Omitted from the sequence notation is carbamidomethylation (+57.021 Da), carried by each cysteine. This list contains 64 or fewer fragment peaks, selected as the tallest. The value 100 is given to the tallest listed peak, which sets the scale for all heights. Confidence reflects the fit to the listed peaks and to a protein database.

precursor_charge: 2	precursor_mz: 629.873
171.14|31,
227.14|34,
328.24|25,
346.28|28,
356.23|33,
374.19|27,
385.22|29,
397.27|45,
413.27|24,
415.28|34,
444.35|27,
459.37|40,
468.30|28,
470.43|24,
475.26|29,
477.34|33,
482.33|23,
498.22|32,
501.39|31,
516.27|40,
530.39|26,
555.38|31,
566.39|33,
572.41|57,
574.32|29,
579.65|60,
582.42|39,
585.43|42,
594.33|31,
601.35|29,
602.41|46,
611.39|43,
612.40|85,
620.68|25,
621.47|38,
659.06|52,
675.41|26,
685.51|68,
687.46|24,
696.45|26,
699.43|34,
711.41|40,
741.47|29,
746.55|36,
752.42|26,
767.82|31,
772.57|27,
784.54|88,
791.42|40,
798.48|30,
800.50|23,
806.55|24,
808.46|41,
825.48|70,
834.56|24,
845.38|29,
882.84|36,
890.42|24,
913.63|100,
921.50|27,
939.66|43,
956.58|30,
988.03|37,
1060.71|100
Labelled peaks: 913.63 is y8 | 1060.71 is y9 | 784.54 is y7 | 685.51 is y6 | 579.65 is y10²⁺ | 572.41 is y5 | 459.37 is y4 | 171.14 is a2 | 574.32 is b5 | 475.26 is b4 | 346.28 is y3 or b3 | 328.24 is b3-H2O or y3-H2O | 687.46 is b6 | 800.50 is b7
Top candidate: TPFEVILLQAK
Estimated probability: 99%
Modified residues: none | Calculated mass: 1257.7333 Da | Bond coverage: 7 of 10 | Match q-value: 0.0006 | Order not fixed by the main ion series: L8-K11

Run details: The sample: run type: fraction series; organism: Candidatus Nanohaloarchaeum antarcticus with Halorubrum lacusprofundi (enrichment co-culture); material: cells (whole cell protein extract); extract: SDS-PAGE gel slice, in-gel trypsin digest; fraction: gel slice 52-95 kDa. The peptides result from digestion with trypsin. Recorded on Orbitrap Fusion Lumos. Expect fragment mass errors of up to 0.5 m/z.